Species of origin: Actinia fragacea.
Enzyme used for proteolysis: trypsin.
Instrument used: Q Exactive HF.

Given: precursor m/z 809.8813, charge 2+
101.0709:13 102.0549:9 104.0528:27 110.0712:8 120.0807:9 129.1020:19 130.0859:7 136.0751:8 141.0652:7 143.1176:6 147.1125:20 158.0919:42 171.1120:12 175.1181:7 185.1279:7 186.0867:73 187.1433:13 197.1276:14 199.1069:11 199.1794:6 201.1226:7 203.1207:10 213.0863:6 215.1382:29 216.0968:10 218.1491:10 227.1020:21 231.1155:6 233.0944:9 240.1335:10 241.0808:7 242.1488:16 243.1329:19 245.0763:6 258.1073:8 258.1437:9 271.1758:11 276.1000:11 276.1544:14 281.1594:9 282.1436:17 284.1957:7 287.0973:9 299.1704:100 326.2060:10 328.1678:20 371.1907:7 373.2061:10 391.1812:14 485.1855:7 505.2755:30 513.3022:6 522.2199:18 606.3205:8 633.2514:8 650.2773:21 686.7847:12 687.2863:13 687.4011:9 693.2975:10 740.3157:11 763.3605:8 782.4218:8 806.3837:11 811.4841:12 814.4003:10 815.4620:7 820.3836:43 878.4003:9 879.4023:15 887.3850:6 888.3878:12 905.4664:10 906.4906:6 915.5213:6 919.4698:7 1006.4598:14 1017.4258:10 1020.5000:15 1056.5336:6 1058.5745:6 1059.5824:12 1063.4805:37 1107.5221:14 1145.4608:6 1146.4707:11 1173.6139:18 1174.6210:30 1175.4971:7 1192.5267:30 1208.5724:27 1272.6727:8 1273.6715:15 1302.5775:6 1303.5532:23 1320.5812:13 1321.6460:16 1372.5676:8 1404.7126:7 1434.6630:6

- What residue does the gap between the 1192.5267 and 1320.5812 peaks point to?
  The gap is 128.0545, which matches glutamine (Q), residue mass 128.0586.

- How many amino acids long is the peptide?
  14 residues long.

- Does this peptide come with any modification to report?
  No modification to report.

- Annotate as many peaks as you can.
  147.1125,y1
276.1544,y2
391.1812,y3
522.2199,y4
650.2773,y5
763.3605,y6
820.3836,y7
1006.4598,y8
1063.4805,y9
1192.5267,y10
1320.5812,y11
186.0867,b2
299.1704,b3
129.1020,y1-H2O
130.0859,y1-NH3
258.1437,y2-H2O
633.2514,y5-NH3
1175.4971,y10-NH3
1302.5775,y11-H2O
1303.5532,y11-NH3
281.1594,b3-H2O
282.1436,b3-NH3
158.0919,a2
271.1758,a3
143.1176,internal-GI-CO
171.1120,internal-GI
185.1279,internal-AL
242.1488,internal-LQ
245.0763,internal-DE
258.1073,internal-QE
371.1907,internal-LQE
101.0709,immonium Q
102.0549,immonium E
104.0528,immonium M

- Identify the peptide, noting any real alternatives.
  1. NALQEGWGIQMDEK (very strong, 99%)

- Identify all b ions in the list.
  b2 and b3.